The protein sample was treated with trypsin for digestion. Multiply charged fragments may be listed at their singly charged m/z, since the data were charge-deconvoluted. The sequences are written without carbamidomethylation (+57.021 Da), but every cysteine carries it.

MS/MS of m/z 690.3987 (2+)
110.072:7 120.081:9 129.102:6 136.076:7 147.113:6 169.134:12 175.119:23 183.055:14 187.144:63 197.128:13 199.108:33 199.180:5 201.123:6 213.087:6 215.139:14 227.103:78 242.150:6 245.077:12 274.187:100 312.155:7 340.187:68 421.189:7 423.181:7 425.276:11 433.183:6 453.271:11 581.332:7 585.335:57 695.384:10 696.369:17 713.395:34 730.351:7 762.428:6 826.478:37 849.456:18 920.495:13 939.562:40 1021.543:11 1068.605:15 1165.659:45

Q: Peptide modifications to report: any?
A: No modifications to list.

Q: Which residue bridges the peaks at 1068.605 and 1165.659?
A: A difference of 97.054 is observed; it matches proline (P), residue mass 97.053.

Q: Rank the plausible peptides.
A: TIPELIQPVDVR
Confidence: firm, 99%

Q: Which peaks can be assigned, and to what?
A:
175.119 y1
187.144 a2
197.128 b2-H2O
199.108 int(PE-CO)
215.139 b2
227.103 int(PE)
242.150 int(IQ)
274.187 y2
312.155 int(PVD)
340.187 int(IPE)
453.271 int(IPEL)
581.332 int(PELIQ)
585.335 y5
695.384 y6-H2O
696.369 y6-NH3
713.395 y6
826.478 y7
939.562 y8
1068.605 y9
1165.659 y10

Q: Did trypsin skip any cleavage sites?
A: No site was missed.

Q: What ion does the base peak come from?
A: The peak at m/z 274.187 belongs to y2, i.e. the last 2 residues (VR), charge 1+.

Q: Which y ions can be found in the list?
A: y1, y2, y5, y6, y7, y8, y9 and y10.